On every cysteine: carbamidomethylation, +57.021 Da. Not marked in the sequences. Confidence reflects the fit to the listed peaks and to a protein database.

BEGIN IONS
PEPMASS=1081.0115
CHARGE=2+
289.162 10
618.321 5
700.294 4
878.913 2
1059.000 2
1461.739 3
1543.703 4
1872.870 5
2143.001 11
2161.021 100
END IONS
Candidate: FKETGDNTGIFVPDITDNR with a sodium ion in place of a proton (+21.982 Da); the site is not settled
P(correct): 40%
Peak assignments: 289.162 y2, 618.321 y5, 1461.739 y13, 700.294 b6, 1543.703 b14, 1872.870 b17, 2161.021 parent

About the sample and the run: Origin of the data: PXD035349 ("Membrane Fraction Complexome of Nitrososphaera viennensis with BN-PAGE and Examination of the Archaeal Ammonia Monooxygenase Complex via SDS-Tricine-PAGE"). The sample was obtained from Nitrososphaera viennensis EN76. Sample conditions: strain: EN76; material: membrane fraction; medium: freshwater medium with ammonium chloride and pyruvate; setting: continuous bioreactor culture; extract: n-dodecyl-beta-D-maltoside solubilised membrane proteins, gel bands. The sample was digested using trypsin. The instrument was Q Exactive HF. The peak lists were processed by MaxQuant, which moves fragments of known charge to their 1+ m/z.